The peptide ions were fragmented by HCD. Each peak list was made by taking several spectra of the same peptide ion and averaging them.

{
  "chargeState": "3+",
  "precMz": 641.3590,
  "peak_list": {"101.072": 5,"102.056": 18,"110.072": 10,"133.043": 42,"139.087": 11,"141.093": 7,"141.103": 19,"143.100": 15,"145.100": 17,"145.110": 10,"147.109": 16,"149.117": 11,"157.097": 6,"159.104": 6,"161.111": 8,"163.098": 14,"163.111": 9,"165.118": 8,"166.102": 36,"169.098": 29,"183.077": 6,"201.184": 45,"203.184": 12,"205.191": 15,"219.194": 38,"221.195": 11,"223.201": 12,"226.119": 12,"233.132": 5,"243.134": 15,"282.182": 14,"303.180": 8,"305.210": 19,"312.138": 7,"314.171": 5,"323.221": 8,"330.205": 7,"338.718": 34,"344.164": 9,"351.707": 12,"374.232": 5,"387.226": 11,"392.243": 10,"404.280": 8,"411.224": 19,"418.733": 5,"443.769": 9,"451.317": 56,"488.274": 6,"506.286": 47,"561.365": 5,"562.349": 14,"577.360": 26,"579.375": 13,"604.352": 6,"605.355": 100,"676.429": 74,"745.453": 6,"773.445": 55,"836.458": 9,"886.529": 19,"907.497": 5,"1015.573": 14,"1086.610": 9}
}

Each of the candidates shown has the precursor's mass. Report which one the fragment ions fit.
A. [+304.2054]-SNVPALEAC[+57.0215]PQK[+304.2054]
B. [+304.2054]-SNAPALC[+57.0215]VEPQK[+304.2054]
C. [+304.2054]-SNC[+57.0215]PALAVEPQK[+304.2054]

Answer A: [+304.2054]-SNVPALEAC[+57.0215]PQK[+304.2054]. b and y ions matched in the spectrum: 14 for A, 6 for B and 7 for C.

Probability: 99%
Assigned peaks: 451.32 y1, 579.38 y2, 676.43 y3, 338.72 y3(2+), 836.46 y4, 418.73 y4(2+), 907.50 y5, 392.24 b1, 506.29 b2, 605.36 b3, 773.45 b5, 886.53 b6, 1015.57 b7, 1086.61 b8, 561.37 y2-H2O, 562.35 y2-NH3, 330.21 y3-NH3(2+), 488.27 b2-H2O, 577.36 a3, 745.45 a5, 141.10 internal PA-CO, 169.10 internal PA, 226.12 internal PQ, 243.13 internal LE, 282.18 internal PAL, 314.17 internal ALE, 411.22 internal PALE, 101.07 Q immonium, 102.06 E immonium, 133.04 C(cam) immonium, 305.21 whole tag